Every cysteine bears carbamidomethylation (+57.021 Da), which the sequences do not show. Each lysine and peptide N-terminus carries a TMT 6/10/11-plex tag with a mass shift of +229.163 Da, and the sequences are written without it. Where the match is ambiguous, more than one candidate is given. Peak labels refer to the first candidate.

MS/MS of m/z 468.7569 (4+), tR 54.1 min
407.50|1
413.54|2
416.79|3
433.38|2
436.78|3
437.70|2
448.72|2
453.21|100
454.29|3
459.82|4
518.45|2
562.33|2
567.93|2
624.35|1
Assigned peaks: y3 +EGK (562.33) | b7(2+) (453.21)
Putative IDs: {"AAAEAM[+15.9949]NGHVLEGK": 0.60}

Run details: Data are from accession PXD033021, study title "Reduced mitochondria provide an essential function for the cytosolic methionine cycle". The specimen is from Paratrimastix pyriformis. Recorded for this sample: material: cells; tmt channels: differential centrifugation subcellular fractions (LOPIT). Cleaved with trypsin. Spectra from Orbitrap Fusion, fragmentation method CID. The fragment scans are low resolution (about ±0.5 m/z).